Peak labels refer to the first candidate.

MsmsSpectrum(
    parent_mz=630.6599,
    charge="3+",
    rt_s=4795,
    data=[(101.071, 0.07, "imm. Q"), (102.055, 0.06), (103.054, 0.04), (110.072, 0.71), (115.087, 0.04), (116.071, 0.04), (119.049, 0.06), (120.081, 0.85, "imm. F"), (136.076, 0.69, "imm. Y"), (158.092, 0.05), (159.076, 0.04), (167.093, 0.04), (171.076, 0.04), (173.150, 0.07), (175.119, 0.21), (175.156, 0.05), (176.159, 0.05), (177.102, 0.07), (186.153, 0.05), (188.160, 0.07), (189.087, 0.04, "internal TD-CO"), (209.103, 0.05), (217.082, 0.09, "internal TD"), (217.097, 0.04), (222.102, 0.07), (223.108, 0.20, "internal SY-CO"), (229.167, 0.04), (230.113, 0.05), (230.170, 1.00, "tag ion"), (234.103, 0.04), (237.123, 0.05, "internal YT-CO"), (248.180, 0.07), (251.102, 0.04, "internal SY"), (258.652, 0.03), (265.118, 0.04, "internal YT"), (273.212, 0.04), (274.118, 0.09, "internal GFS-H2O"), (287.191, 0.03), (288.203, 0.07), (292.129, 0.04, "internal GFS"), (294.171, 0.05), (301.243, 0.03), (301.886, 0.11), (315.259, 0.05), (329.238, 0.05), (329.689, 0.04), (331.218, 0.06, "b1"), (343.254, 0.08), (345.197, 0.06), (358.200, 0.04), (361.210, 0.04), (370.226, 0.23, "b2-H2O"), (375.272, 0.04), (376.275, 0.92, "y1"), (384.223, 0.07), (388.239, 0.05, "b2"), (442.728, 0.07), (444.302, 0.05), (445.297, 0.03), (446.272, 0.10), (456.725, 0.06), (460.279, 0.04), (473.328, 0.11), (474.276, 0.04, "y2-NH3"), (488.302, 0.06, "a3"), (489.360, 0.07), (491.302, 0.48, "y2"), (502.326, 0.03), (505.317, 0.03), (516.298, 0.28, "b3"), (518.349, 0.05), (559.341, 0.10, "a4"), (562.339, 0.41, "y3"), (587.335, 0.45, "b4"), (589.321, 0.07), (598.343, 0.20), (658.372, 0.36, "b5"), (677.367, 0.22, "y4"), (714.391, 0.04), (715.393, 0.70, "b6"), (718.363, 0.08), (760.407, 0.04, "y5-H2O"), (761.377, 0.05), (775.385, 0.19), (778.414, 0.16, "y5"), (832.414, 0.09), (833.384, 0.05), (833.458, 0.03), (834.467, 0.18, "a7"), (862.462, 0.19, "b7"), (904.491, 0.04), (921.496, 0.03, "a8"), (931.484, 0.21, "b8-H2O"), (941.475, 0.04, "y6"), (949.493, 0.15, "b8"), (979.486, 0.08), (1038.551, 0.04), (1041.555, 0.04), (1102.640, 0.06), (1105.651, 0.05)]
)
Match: [+229.1629]-TGQAAGFSYTDAN[+0.9840]K[+229.1629]
ID confidence: high
Modified residues: a TMT 6/10/11-plex tag on the N-terminus, deamidation on N13 and a TMT 6/10/11-plex tag on K14
Formula: C77[13C]8H130N18[15N]2O28
Matched intensity: 65%
Protein match: Cytochrome c, somatic (Cycs, P62897)
Residues: 41-54
Organism: Mus musculus

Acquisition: Taxon: Mus musculus. Sample details: material: heart; mixed conditions: sexes and strains or genotypes in one TMT set; fraction: 3. Digestion protease: trypsin. Instrument and fragmentation method: Q Exactive HF, HCD.